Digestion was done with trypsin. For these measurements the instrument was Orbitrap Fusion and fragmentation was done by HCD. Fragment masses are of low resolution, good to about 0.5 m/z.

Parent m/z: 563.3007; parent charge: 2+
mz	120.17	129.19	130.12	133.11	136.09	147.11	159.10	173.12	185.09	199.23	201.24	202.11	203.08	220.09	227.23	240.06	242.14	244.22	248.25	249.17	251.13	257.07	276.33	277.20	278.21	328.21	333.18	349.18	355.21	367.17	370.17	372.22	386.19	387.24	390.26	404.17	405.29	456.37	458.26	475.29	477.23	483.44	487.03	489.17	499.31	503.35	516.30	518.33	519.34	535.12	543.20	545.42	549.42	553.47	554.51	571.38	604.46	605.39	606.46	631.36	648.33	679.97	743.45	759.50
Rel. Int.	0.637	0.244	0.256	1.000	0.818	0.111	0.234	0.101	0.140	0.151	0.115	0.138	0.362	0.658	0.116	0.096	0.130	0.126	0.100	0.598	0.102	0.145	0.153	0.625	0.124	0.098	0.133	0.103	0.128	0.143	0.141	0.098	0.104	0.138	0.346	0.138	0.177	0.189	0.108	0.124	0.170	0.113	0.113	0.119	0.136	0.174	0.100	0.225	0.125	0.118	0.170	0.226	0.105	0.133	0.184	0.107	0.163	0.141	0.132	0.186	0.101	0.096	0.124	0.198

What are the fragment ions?
133.11: y1 +N
220.09: y2 +S
367.17: y3 +F
277.20: b2 +YL
390.26: b3 +L
503.35: b4 +L
631.36: b5 +Q
759.50: b6 +Q
202.11: y2-H2O
203.08: y2-NH3
349.18: y3-H2O
477.23: y4-H2O
372.22: b3-H2O
249.17: a2
554.51: prec-H2O²⁺
120.17: imm(F)

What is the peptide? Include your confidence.
YLLLQQFSN (prob. 0.99)

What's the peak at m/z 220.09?
m/z 220.09 is labelled y2, which refers to the last 2 residues (SN), charge 1+.

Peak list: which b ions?
b2, b3, b4, b5 and b6.

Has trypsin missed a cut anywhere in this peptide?
None were missed.

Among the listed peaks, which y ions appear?
y1, y2 and y3.